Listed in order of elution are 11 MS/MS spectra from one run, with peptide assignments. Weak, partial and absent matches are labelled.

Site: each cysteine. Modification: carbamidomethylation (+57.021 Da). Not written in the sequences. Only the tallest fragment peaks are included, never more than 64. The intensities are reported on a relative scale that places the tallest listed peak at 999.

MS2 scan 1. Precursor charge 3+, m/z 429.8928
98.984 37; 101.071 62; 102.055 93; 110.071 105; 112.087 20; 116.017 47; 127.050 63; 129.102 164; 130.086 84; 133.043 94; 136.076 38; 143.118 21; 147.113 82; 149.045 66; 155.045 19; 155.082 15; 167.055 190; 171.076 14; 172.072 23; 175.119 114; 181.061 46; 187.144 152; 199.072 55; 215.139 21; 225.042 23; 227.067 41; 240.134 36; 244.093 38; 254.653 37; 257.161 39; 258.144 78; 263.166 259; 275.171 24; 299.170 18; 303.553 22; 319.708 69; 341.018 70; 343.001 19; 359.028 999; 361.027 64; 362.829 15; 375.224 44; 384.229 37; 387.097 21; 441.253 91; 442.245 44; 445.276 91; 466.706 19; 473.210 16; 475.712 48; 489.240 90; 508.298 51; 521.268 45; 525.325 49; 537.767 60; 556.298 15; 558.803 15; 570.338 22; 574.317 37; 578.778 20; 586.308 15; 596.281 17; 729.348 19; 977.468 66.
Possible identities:
#1 GNLRGN(+0.98)TEGLQK (uncertain, 40%)
Neutral mass: 1286.657 Da
Labelled peaks:
98.984 37 unknown; 101.071 62 immonium Q; 102.055 93 immonium E; 110.071 105 unknown; 112.087 20 immonium R-NH3; 116.017 47 unknown; 127.050 63 unknown; 129.102 164 y1-H2O; 130.086 84 y1-NH3; 133.043 94 unknown; 136.076 38 unknown; 143.118 21 unknown; 147.113 82 y1; 149.045 66 unknown; 155.045 19 b2-NH3; 155.082 15 unknown; 167.055 190 unknown; 171.076 14 unknown; 172.072 23 b2; 175.119 114 unknown; 181.061 46 unknown; 187.144 152 unknown; 199.072 55 unknown; 215.139 21 unknown; 225.042 23 unknown; 227.067 41 unknown; 240.134 36 unknown; 244.093 38 unknown; 254.653 37 unknown; 257.161 39 a3; 258.144 78 y2-NH3; 263.166 259 unknown; 275.171 24 y2; 299.170 18 unknown; 303.553 22 unknown; 319.708 69 unknown; 341.018 70 unknown; 343.001 19 unknown; 359.028 999 unknown; 361.027 64 unknown; 362.829 15 unknown; 375.224 44 unknown; 384.229 37 unknown; 387.097 21 unknown; 441.253 91 b4; 442.245 44 unknown; 445.276 91 y4; 466.706 19 unknown; 473.210 16 unknown; 475.712 48 unknown; 489.240 90 unknown; 508.298 51 unknown; 521.268 45 unknown; 525.325 49 unknown; 537.767 60 unknown; 556.298 15 unknown; 558.803 15 y10++; 570.338 22 unknown; 574.317 37 y5; 578.778 20 unknown; 586.308 15 unknown; 596.281 17 b6-NH3; 729.348 19 unknown; 977.468 66 unknown.

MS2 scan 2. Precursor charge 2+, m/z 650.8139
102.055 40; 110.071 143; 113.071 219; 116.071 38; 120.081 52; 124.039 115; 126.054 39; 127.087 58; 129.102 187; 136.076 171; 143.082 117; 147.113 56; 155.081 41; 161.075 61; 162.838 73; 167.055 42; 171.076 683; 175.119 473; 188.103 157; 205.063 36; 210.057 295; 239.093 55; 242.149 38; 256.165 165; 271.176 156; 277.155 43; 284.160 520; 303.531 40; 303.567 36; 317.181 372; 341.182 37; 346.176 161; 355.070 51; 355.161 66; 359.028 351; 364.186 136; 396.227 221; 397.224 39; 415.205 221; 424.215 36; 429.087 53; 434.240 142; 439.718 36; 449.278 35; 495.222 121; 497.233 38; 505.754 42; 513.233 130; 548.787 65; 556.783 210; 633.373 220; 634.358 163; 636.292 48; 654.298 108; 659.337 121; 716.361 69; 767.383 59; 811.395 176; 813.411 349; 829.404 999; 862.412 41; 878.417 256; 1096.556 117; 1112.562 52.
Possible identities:
#1 GMP(+15.99)GLP(+15.99)GP(+15.99)AGTP(+15.99)GK (outside chance, 35%)
Neutral mass: 1299.613 Da
Labelled peaks:
102.055 40 unknown; 110.071 143 unknown; 113.071 219 unknown; 116.071 38 unknown; 120.081 52 unknown; 124.039 115 unknown; 126.054 39 unknown; 127.087 58 unknown; 129.102 187 y1-H2O; 136.076 171 unknown; 143.082 117 unknown; 147.113 56 y1; 155.081 41 unknown; 161.075 61 a2; 162.838 73 unknown; 167.055 42 unknown; 171.076 683 unknown; 175.119 473 unknown; 188.103 157 unknown; 205.063 36 unknown; 210.057 295 unknown; 239.093 55 unknown; 242.149 38 unknown; 256.165 165 unknown; 271.176 156 unknown; 277.155 43 unknown; 284.160 520 internal P(+15.99)GL; 303.531 40 unknown; 303.567 36 unknown; 317.181 372 y3; 341.182 37 internal GLP(+15.99)G; 346.176 161 unknown; 355.070 51 unknown; 355.161 66 internal P(+15.99)GP(+15.99)A; 359.028 351 unknown; 364.186 136 unknown; 396.227 221 unknown; 397.224 39 unknown; 415.205 221 y9++; 424.215 36 unknown; 429.087 53 unknown; 434.240 142 unknown; 439.718 36 unknown; 449.278 35 unknown; 495.222 121 unknown; 497.233 38 unknown; 505.754 42 unknown; 513.233 130 internal P(+15.99)GP(+15.99)AGT; 548.787 65 unknown; 556.783 210 y12++; 633.373 220 unknown; 634.358 163 unknown; 636.292 48 unknown; 654.298 108 unknown; 659.337 121 y7; 716.361 69 y8; 767.383 59 unknown; 811.395 176 y9-H2O; 813.411 349 unknown; 829.404 999 y9; 862.412 41 unknown; 878.417 256 unknown; 1096.556 117 unknown; 1112.562 52 y12.

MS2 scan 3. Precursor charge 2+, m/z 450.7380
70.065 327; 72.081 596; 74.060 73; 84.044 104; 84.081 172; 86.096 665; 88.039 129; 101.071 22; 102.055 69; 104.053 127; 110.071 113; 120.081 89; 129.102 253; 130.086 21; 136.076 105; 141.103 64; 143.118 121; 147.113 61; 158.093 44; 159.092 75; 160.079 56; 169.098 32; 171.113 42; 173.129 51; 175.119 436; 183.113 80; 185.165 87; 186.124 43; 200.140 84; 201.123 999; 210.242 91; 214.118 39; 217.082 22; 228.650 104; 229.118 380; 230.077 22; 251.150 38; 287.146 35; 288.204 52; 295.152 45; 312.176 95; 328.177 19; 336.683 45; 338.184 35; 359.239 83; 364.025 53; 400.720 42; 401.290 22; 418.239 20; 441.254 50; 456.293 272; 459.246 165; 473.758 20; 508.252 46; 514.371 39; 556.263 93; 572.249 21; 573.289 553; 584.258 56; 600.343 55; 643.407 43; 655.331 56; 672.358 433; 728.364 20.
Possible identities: none found
Neutral mass: 899.461 Da

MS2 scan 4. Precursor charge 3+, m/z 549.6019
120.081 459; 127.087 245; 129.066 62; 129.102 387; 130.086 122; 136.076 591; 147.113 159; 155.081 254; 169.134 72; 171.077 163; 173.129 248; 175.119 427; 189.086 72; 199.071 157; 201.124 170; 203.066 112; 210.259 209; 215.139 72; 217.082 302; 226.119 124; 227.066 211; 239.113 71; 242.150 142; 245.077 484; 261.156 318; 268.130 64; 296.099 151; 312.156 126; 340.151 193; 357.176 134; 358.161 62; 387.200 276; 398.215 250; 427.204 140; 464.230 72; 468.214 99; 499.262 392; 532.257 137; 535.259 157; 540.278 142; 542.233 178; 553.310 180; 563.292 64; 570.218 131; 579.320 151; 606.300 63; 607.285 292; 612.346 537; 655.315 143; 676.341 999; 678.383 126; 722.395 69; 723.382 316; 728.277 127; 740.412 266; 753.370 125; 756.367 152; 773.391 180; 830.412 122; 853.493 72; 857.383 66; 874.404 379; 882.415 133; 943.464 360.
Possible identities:
#1 GPP(+15.99)GPQGPP(+15.99)GPP(+15.99)GPSFR (favoured, 65%)
Neutral mass: 1645.784 Da
Labelled peaks:
120.081 459 immonium F; 127.087 245 a2; 129.066 62 unknown; 129.102 387 unknown; 130.086 122 unknown; 136.076 591 unknown; 147.113 159 unknown; 155.081 254 b2; 169.134 72 unknown; 171.077 163 unknown; 173.129 248 unknown; 175.119 427 y1; 189.086 72 unknown; 199.071 157 unknown; 201.124 170 unknown; 203.066 112 unknown; 210.259 209 unknown; 215.139 72 unknown; 217.082 302 unknown; 226.119 124 unknown; 227.066 211 unknown; 239.113 71 unknown; 242.150 142 unknown; 245.077 484 unknown; 261.156 318 unknown; 268.130 64 b3; 296.099 151 unknown; 312.156 126 unknown; 340.151 193 unknown; 357.176 134 unknown; 358.161 62 unknown; 387.200 276 y7++; 398.215 250 unknown; 427.204 140 unknown; 464.230 72 unknown; 468.214 99 unknown; 499.262 392 unknown; 532.257 137 b6-H2O; 535.259 157 unknown; 540.278 142 unknown; 542.233 178 unknown; 553.310 180 unknown; 563.292 64 y5; 570.218 131 unknown; 579.320 151 unknown; 606.300 63 unknown; 607.285 292 b7; 612.346 537 unknown; 655.315 143 unknown; 676.341 999 y6; 678.383 126 unknown; 722.395 69 unknown; 723.382 316 unknown; 728.277 127 unknown; 740.412 266 unknown; 753.370 125 unknown; 756.367 152 y7-NH3; 773.391 180 y7; 830.412 122 y8; 853.493 72 unknown; 857.383 66 b10-NH3; 874.404 379 b10; 882.415 133 unknown; 943.464 360 y9.

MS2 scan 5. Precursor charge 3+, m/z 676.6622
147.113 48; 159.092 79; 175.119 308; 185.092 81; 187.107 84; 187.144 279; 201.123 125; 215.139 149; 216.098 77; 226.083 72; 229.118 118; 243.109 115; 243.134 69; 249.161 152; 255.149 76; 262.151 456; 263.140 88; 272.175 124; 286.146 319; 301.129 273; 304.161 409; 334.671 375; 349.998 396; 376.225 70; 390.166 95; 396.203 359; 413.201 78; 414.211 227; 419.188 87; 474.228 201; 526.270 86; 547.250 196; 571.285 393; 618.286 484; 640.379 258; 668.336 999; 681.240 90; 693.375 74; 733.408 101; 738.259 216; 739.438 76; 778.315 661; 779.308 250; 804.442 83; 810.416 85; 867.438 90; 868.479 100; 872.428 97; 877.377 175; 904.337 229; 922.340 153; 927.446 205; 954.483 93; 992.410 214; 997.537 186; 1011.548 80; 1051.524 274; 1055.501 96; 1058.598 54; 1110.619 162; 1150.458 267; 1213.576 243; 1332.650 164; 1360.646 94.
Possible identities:
#1 TLYRFEN(+0.98)QTGFPPPDSR with an M+2 precursor (favoured, 70%)
#2 TLYRFENQ(+0.98)TGFPPPDSR with an M+2 precursor (outside chance, 20%)
Source protein: Versican core protein (VCAN, P13611)
Species: Homo sapiens
Neutral mass: 2026.965 Da (M+2 peak)
Labelled peaks (top candidate):
147.113 48 unknown; 159.092 79 unknown; 175.119 308 y1; 185.092 81 unknown; 187.107 84 unknown; 187.144 279 a2; 201.123 125 unknown; 215.139 149 b2; 216.098 77 unknown; 226.083 72 unknown; 229.118 118 unknown; 243.109 115 unknown; 243.134 69 unknown; 249.161 152 unknown; 255.149 76 unknown; 262.151 456 y2; 263.140 88 unknown; 272.175 124 unknown; 286.146 319 y5++; 301.129 273 unknown; 304.161 409 unknown; 334.671 375 y6++; 349.998 396 unknown; 376.225 70 unknown; 390.166 95 unknown; 396.203 359 unknown; 413.201 78 unknown; 414.211 227 unknown; 419.188 87 unknown; 474.228 201 y4; 526.270 86 unknown; 547.250 196 unknown; 571.285 393 y5; 618.286 484 unknown; 640.379 258 unknown; 668.336 999 y6; 681.240 90 unknown; 693.375 74 unknown; 733.408 101 unknown; 738.259 216 unknown; 739.438 76 unknown; 778.315 661 unknown; 779.308 250 unknown; 804.442 83 unknown; 810.416 85 b6; 867.438 90 unknown; 868.479 100 unknown; 872.428 97 y8; 877.377 175 unknown; 904.337 229 unknown; 922.340 153 unknown; 927.446 205 unknown; 954.483 93 unknown; 992.410 214 unknown; 997.537 186 unknown; 1011.548 80 unknown; 1051.524 274 unknown; 1055.501 96 unknown; 1058.598 54 unknown; 1110.619 162 unknown; 1150.458 267 unknown; 1213.576 243 unknown; 1332.650 164 unknown; 1360.646 94 unknown.

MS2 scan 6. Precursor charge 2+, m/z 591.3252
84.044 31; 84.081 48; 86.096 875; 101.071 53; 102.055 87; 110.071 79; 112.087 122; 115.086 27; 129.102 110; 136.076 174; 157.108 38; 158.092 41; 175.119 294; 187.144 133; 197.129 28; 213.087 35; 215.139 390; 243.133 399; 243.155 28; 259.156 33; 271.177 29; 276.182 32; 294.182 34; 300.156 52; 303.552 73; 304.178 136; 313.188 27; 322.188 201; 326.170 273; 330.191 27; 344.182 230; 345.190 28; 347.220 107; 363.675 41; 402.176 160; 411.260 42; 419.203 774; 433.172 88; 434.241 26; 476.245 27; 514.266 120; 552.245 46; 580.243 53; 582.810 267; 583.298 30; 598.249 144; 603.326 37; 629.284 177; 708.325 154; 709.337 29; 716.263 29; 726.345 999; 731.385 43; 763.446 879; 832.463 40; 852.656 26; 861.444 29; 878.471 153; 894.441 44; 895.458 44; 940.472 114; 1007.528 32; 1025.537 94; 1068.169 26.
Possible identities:
#1 RFN(+0.98)ALQYLR (secure, 99%)
Mods: deamidation on N3
Calculated monoisotopic mass: 1180.6353 Da
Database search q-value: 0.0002
Source protein: Lumican (LUM, P51884)
Species: Homo sapiens
Neutral mass: 1180.636 Da
Labelled peaks:
84.044 31 immonium Q-NH3; 84.081 48 unknown; 86.096 875 immonium L/I; 101.071 53 immonium Q; 102.055 87 unknown; 110.071 79 unknown; 112.087 122 immonium R-NH3; 115.086 27 unknown; 129.102 110 unknown; 136.076 174 immonium Y; 157.108 38 y1-H2O; 158.092 41 y1-NH3; 175.119 294 y1; 187.144 133 unknown; 197.129 28 unknown; 213.087 35 unknown; 215.139 390 unknown; 243.133 399 unknown; 243.155 28 unknown; 259.156 33 unknown; 271.177 29 y2-NH3; 276.182 32 a2; 294.182 34 unknown; 300.156 52 internal N(+0.98)AL; 303.552 73 unknown; 304.178 136 b2; 313.188 27 internal ALQ; 322.188 201 unknown; 326.170 273 unknown; 330.191 27 unknown; 344.182 230 unknown; 345.190 28 unknown; 347.220 107 unknown; 363.675 41 unknown; 402.176 160 b3-NH3; 411.260 42 unknown; 419.203 774 b3; 433.172 88 unknown; 434.241 26 y3-NH3; 476.245 27 unknown; 514.266 120 unknown; 552.245 46 unknown; 580.243 53 unknown; 582.810 267 precursor-NH3++; 583.298 30 unknown; 598.249 144 unknown; 603.326 37 b5; 629.284 177 unknown; 708.325 154 unknown; 709.337 29 unknown; 716.263 29 unknown; 726.345 999 unknown; 731.385 43 b6; 763.446 879 y6; 832.463 40 unknown; 852.656 26 unknown; 861.444 29 y7-NH3; 878.471 153 y7; 894.441 44 b7; 895.458 44 unknown; 940.472 114 unknown; 1007.528 32 b8; 1025.537 94 y8; 1068.169 26 unknown.

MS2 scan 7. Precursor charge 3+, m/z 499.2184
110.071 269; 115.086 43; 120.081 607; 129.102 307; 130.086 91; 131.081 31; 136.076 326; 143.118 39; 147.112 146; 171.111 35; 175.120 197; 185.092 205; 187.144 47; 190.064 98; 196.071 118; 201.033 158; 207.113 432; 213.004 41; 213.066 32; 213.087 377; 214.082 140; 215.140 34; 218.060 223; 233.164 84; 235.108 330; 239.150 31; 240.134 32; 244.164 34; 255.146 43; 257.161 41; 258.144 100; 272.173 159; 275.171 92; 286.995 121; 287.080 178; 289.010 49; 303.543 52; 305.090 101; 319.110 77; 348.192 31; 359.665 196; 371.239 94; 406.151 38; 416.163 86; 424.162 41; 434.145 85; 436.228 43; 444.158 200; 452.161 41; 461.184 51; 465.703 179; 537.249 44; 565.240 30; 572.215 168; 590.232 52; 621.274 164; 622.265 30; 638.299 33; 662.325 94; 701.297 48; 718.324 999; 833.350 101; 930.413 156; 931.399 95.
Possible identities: not identified
Neutral mass: 1494.633 Da

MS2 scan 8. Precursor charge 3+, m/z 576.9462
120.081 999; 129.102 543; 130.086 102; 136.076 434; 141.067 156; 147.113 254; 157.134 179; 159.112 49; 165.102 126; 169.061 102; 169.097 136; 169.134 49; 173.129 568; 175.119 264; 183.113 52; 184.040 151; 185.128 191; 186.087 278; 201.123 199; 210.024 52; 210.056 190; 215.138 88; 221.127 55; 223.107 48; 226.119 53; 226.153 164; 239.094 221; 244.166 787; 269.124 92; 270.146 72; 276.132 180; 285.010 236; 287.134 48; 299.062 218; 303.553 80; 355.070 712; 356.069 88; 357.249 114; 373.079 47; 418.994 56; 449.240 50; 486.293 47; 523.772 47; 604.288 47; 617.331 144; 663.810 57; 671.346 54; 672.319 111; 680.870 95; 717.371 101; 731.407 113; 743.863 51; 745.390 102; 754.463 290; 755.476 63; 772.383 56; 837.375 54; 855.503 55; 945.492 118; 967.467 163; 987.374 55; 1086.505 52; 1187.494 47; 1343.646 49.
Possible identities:
#1 ANTVQEATFQMELPK, carrying a sodium ion in place of a proton (+21.982 Da) at an undetermined site (probable, 90%)
Source protein: Inter-alpha-trypsin inhibitor heavy chain H4 (ITIH4, Q14624)
Species: Homo sapiens
Neutral mass: 1727.817 Da
Labelled peaks:
120.081 999 immonium F; 129.102 543 y1-H2O; 130.086 102 y1-NH3; 136.076 434 unknown; 141.067 156 unknown; 147.113 254 y1; 157.134 179 unknown; 159.112 49 unknown; 165.102 126 unknown; 169.061 102 b2-NH3; 169.097 136 unknown; 169.134 49 unknown; 173.129 568 unknown; 175.119 264 unknown; 183.113 52 unknown; 184.040 151 unknown; 185.128 191 unknown; 186.087 278 b2; 201.123 199 unknown; 210.024 52 unknown; 210.056 190 unknown; 215.138 88 unknown; 221.127 55 unknown; 223.107 48 unknown; 226.119 53 unknown; 226.153 164 y2-H2O; 239.094 221 unknown; 244.166 787 y2; 269.124 92 b3-H2O; 270.146 72 unknown; 276.132 180 unknown; 285.010 236 unknown; 287.134 48 b3; 299.062 218 unknown; 303.553 80 unknown; 355.070 712 unknown; 356.069 88 unknown; 357.249 114 y3; 373.079 47 unknown; 418.994 56 unknown; 449.240 50 unknown; 486.293 47 y4; 523.772 47 y9-H2O++; 604.288 47 unknown; 617.331 144 y5; 663.810 57 y11-NH3++; 671.346 54 unknown; 672.319 111 y11++; 680.870 95 unknown; 717.371 101 unknown; 731.407 113 unknown; 743.863 51 unknown; 745.390 102 y6; 754.463 290 unknown; 755.476 63 unknown; 772.383 56 y13++; 837.375 54 b8; 855.503 55 unknown; 945.492 118 unknown; 967.467 163 unknown; 987.374 55 unknown; 1086.505 52 unknown; 1187.494 47 unknown; 1343.646 49 y11.

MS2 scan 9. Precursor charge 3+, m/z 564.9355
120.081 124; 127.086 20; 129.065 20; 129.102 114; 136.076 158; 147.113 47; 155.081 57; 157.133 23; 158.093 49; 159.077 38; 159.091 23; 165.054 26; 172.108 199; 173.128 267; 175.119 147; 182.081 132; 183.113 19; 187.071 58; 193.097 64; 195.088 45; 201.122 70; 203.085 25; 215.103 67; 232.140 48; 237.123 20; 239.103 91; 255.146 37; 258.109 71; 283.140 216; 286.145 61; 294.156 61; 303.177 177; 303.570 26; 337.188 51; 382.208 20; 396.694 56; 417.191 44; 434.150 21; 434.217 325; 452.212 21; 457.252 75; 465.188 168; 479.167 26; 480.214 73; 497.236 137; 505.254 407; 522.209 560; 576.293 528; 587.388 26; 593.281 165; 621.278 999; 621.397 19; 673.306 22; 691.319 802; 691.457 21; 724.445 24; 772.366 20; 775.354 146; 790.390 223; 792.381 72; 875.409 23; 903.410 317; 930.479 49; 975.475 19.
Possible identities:
#1 (+26.02)-DWHGVPGQVDAAMAGR (probable, 90%)
Mods: an acetaldehyde adduct on the N-terminus
Calculated monoisotopic mass: 1691.7838 Da
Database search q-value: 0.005
Source protein: Vitronectin (VTN, P04004)
Species: Homo sapiens
Neutral mass: 1691.785 Da
Labelled peaks:
120.081 124 unknown; 127.086 20 internal PG-CO; 129.065 20 internal AG; 129.102 114 unknown; 136.076 158 unknown; 147.113 47 unknown; 155.081 57 internal PG; 157.133 23 unknown; 158.093 49 y1-NH3; 159.077 38 internal DA-CO; 159.091 23 immonium W; 165.054 26 unknown; 172.108 199 unknown; 173.128 267 unknown; 175.119 147 y1; 182.081 132 unknown; 183.113 19 unknown; 187.071 58 internal DA; 193.097 64 unknown; 195.088 45 internal HG; 201.122 70 unknown; 203.085 25 internal AM; 215.103 67 internal VD; 232.140 48 y2; 237.123 20 unknown; 239.103 91 unknown; 255.146 37 unknown; 258.109 71 internal DAA; 283.140 216 internal PGQ; 286.145 61 unknown; 294.156 61 internal HGV; 303.177 177 y3; 303.570 26 unknown; 337.188 51 unknown; 382.208 20 internal VPGQ; 396.694 56 unknown; 417.191 44 y4-NH3; 434.150 21 unknown; 434.217 325 y4; 452.212 21 b8++; 457.252 75 unknown; 465.188 168 b3; 479.167 26 unknown; 480.214 73 unknown; 497.236 137 internal PGQVD; 505.254 407 y5; 522.209 560 b4; 576.293 528 y6; 587.388 26 unknown; 593.281 165 a5; 621.278 999 b5; 621.397 19 unknown; 673.306 22 y7-H2O; 691.319 802 y7; 691.457 21 unknown; 724.445 24 unknown; 772.366 20 unknown; 775.354 146 b7; 790.390 223 y8; 792.381 72 unknown; 875.409 23 unknown; 903.410 317 b8; 930.479 49 unknown; 975.475 19 y10.

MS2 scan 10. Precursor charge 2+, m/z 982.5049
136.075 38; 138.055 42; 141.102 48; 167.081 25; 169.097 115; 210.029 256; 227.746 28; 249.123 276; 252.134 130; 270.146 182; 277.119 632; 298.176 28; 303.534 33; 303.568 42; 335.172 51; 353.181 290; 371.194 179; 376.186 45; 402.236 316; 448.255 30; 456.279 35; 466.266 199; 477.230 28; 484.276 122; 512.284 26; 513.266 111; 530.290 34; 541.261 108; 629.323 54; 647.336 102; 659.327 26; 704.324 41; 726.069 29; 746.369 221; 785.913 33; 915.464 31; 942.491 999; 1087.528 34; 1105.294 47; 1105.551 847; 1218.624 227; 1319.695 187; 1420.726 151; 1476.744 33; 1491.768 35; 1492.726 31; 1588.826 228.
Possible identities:
#1 FEVPATTIYPVSEQPSAK (secure, 99%)
Mods: none
Calculated monoisotopic mass: 1962.9939 Da
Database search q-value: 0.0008
Source protein: Versican core protein (VCAN, P13611)
Species: Homo sapiens
Neutral mass: 1962.995 Da
Labelled peaks:
136.075 38 immonium Y; 138.055 42 unknown; 141.102 48 internal PA-CO; 167.081 25 unknown; 169.097 115 internal PA; 210.029 256 unknown; 227.746 28 unknown; 249.123 276 a2; 252.134 130 internal PAT-H2O; 270.146 182 internal PAT; 277.119 632 b2; 298.176 28 unknown; 303.534 33 unknown; 303.568 42 unknown; 335.172 51 unknown; 353.181 290 unknown; 371.194 179 internal PATT; 376.186 45 b3; 402.236 316 y4; 448.255 30 unknown; 456.279 35 unknown; 466.266 199 unknown; 477.230 28 unknown; 484.276 122 internal PATTI; 512.284 26 y5-H2O; 513.266 111 y5-NH3; 530.290 34 y5; 541.261 108 internal PVSEQ; 629.323 54 unknown; 647.336 102 internal PATTIY; 659.327 26 y6; 704.324 41 unknown; 726.069 29 unknown; 746.369 221 b7; 785.913 33 y15-H2O++; 915.464 31 unknown; 942.491 999 y9; 1087.528 34 y10-H2O; 1105.294 47 unknown; 1105.551 847 y10; 1218.624 227 b11; 1319.695 187 y12; 1420.726 151 y13; 1476.744 33 unknown; 1491.768 35 y14; 1492.726 31 unknown; 1588.826 228 y15.

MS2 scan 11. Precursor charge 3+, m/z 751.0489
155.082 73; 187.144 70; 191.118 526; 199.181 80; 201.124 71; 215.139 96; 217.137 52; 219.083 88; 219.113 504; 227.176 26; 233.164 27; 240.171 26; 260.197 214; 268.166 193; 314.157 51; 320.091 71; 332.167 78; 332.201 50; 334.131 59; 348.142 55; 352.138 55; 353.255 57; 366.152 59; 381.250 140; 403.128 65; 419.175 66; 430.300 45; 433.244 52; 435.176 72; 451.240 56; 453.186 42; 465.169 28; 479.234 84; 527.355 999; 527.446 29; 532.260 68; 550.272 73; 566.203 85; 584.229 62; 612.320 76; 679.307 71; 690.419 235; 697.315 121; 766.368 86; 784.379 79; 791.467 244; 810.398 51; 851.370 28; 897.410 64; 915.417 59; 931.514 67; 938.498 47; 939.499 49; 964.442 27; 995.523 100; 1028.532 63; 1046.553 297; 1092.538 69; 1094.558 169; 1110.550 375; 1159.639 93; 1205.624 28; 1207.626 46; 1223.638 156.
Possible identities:
#1 AFITN(+0.98)FSMIIDGM(+15.99)TYPGIIK with an M+2 precursor (probable, 85%)
Mods: deamidation on N5 and oxidation on M13
Calculated monoisotopic mass: 2248.1160 Da
Source protein: Inter-alpha-trypsin inhibitor heavy chain H4 (ITIH4, Q14624)
Species: Homo sapiens
Neutral mass: 2250.125 Da (M+2 peak)
Labelled peaks:
155.082 73 internal PG; 187.144 70 y3++; 191.118 526 a2; 199.181 80 internal II-CO; 201.124 71 unknown; 215.139 96 internal IT; 217.137 52 unknown; 219.083 88 unknown; 219.113 504 b2; 227.176 26 internal II; 233.164 27 unknown; 240.171 26 unknown; 260.197 214 y2; 268.166 193 internal PGI; 314.157 51 unknown; 320.091 71 internal DGM(+15.99); 332.167 78 unknown; 332.201 50 b3; 334.131 59 unknown; 348.142 55 unknown; 352.138 55 unknown; 353.255 57 unknown; 366.152 59 unknown; 381.250 140 internal PGII; 403.128 65 unknown; 419.175 66 unknown; 430.300 45 y4; 433.244 52 b4; 435.176 72 unknown; 451.240 56 unknown; 453.186 42 unknown; 465.169 28 unknown; 479.234 84 internal FSMI; 527.355 999 y5; 527.446 29 unknown; 532.260 68 unknown; 550.272 73 unknown; 566.203 85 unknown; 584.229 62 unknown; 612.320 76 y11++; 679.307 71 unknown; 690.419 235 y6; 697.315 121 unknown; 766.368 86 unknown; 784.379 79 unknown; 791.467 244 y7; 810.398 51 unknown; 851.370 28 unknown; 897.410 64 unknown; 915.417 59 unknown; 931.514 67 unknown; 938.498 47 y8; 939.499 49 y8 isotope; 964.442 27 unknown; 995.523 100 y9; 1028.532 63 unknown; 1046.553 297 y10-CH4SO; 1092.538 69 y10-H2O; 1094.558 169 unknown; 1110.550 375 y10; 1159.639 93 y11-CH4SO; 1205.624 28 y11-H2O; 1207.626 46 unknown; 1223.638 156 y11.

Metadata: This one is from Homo sapiens. Conditions of this sample: material: aortic valve leaflet; extract: 4 M guanidine hydrochloride extract (core matrisome), deglycosylated. Protein cleavage by trypsin. MS2 spectra: HCD, acquired on Q Exactive HF.